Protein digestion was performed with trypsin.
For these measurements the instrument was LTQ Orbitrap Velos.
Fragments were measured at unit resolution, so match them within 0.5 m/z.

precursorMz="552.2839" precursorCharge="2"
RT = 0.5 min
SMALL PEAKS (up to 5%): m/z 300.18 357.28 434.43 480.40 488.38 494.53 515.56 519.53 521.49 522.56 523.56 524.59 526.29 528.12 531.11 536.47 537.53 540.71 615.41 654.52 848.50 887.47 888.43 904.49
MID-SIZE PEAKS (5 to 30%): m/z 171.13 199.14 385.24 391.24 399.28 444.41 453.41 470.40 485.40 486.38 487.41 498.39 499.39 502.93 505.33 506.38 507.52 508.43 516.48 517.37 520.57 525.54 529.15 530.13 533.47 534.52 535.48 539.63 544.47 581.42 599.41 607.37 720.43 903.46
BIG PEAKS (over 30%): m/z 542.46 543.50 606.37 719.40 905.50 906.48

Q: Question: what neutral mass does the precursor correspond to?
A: The m/z less the proton mass (1.00728), all multiplied by 2, is 1102.553 Da.

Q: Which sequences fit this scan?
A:
1. VVGELTNTDR | confident

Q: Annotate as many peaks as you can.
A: 391.24 is y(3) +TDR; 505.33 is y(4) +N; 606.37 is y(5) +T; 719.40 is y(6) +L; 848.50 is y(7) +E; 905.50 is y(8) +G; 453.41 is y(8)++; 502.93 is y(9)++ +V; 199.14 is b(2) +VV; 385.24 is b(4) +GE; 498.39 is b(5) +L; 599.41 is b(6) +T; 887.47 is y(8)-H2O; 480.40 is b(5)-H2O; 581.42 is b(6)-H2O; 171.13 is a(2); 357.28 is a(4); 499.39 is b(5) isotope; 506.38 is y(4) isotope; 607.37 is y(5) isotope; 720.43 is y(6) isotope; 906.48 is y(8) isotope

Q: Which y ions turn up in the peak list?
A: y3, y4, y5, y6, y7, y8 and y9.